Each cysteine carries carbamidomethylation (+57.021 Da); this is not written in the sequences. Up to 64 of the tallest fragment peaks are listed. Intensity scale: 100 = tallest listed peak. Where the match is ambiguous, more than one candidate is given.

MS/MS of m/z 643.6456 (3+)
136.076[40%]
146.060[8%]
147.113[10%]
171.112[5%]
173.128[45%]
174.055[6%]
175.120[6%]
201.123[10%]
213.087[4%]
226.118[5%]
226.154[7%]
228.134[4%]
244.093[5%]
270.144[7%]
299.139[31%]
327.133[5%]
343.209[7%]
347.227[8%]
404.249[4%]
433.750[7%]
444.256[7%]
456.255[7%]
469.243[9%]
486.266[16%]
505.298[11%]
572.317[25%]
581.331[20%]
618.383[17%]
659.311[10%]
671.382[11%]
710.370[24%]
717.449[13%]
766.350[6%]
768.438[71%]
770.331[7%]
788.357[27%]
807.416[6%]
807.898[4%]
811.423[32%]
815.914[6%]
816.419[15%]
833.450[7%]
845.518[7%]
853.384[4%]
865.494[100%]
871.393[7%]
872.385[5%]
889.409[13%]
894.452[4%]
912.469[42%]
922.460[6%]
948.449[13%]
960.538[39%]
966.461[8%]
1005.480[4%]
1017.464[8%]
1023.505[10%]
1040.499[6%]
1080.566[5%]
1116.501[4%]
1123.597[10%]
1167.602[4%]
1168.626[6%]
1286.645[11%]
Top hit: KPQDW[+3.9949]ETQTTESFSIK
How sure: strong, 90%
Modifications: oxidation to kynurenine on W5
Formula: C84H129N21O31
Precursor error: -0.7 ppm
Share of listed intensity explained: 27%
Backbone bonds with an ion: 11 of 15
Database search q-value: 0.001
Protein: Minor extracellular protease vpr (SMACR_06677, A0A8S8ZWB8)
Taxon: Sordaria macrospora
Precursor neutral mass: 1927.915 Da
Identified fragments: 147.113 -> y1, 226.118 -> b4-H2O^2, 226.154 -> b2, 347.227 -> y3, 469.243 -> b4, 581.331 -> y5, 659.311 -> b5, 710.370 -> y6, 788.357 -> b6, 811.423 -> y7, 871.393 -> b7-H2O, 872.385 -> b7-NH3, 889.409 -> b7, 894.452 -> y8-H2O, 912.469 -> y8, 1017.464 -> b8, 1023.505 -> y9-NH3

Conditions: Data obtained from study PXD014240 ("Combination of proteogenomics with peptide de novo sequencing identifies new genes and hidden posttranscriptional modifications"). Origin (species): Sordaria macrospora. Experimental condition: strain: R19027 (wild type); genotype: wild type; genome: PRJNA391581; material: mycelium; time: 7 days; medium: BMM liquid medium; method: trypsin digestion, pH 8. Digestion was done with trypsin.